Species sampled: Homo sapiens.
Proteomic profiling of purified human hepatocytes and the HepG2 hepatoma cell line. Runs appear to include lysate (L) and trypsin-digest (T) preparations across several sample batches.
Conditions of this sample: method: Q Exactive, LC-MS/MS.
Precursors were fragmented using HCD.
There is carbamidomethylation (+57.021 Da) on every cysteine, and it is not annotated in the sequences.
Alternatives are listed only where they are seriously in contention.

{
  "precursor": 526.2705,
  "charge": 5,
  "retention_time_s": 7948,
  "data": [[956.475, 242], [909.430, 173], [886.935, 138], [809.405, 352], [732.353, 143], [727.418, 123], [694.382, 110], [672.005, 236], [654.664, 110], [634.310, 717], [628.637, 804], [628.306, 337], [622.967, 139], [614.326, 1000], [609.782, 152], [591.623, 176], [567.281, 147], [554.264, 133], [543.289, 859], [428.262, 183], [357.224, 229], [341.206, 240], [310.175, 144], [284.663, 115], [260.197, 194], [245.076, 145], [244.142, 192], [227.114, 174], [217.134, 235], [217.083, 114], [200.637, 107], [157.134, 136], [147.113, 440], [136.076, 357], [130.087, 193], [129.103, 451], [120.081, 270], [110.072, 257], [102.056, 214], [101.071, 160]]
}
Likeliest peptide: SRLADALQELRAQHEDQVEQYK (99%)
Formula: C111H179N35O39
Precursor error: +2.3 ppm
Explained intensity: 65%
Bonds covered: 12 of 21
Explained peaks: 101.071 = imm(Q), 102.056 = imm(E), 110.072 = imm(H), 129.103 = y1-H2O, 130.087 = y1-NH3, 136.076 = imm(Y), 147.113 = y1, 217.083 = ED-CO internal, 227.114 = b2-NH3, 244.142 = b2, 245.076 = ED internal, 310.175 = y2, 357.224 = b3, 428.262 = b4, 543.289 = b5, 567.281 = y4, 591.623 = y14^3, 614.326 = b6, 634.310 = y15^3, 654.664 = b17^3, 672.005 = y16^3, 727.418 = b7, 886.935 = y14^2, 909.430 = y7